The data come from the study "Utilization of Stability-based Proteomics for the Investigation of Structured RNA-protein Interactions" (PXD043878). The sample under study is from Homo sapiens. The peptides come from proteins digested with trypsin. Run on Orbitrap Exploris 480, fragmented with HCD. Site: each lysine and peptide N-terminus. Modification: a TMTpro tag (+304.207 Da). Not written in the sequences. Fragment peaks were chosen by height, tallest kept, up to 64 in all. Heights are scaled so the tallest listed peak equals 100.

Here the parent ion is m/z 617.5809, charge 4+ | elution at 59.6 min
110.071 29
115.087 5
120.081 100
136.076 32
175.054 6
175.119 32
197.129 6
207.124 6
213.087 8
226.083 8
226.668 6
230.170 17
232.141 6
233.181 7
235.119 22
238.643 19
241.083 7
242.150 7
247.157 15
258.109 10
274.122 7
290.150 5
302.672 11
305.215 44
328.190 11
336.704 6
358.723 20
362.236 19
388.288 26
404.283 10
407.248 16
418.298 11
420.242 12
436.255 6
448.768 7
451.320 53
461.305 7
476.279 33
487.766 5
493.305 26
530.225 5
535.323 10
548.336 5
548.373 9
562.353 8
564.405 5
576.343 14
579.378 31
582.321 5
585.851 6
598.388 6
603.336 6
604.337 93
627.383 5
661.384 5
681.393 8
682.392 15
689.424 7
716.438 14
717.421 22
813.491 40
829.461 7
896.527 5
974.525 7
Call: GNQLQEFAAMLM(+15.99)PHQK
P(correct): 0.50
Alternatives: GNQLQEFAAM(+15.99)LMPHQK (0.45)
Source protein: COP9 signalosome complex subunit 4 (COPS4, Q9BT78)
Protein positions: 275-290
Neutral mass: 2466.294 Da
Ion assignments, taking the likeliest candidate: immonium H at 110.071; immonium F at 120.081; internal PH-CO at 207.124; internal PH at 235.119; internal QL at 242.150; internal QE at 258.109; internal AAM at 274.122; internal FAA at 290.150; whole tag at 305.215; y3 2+ at 358.723; b1 at 362.236; y4 2+ at 407.248; y1 at 451.320; b2 at 476.279; y2-NH3 at 562.353; a3 at 576.343; y2 at 579.378; b3 at 604.337; a4 at 689.424; y3 at 716.438; b4 at 717.421; y4 at 813.491; y5-CH4SO at 896.527; b6 at 974.525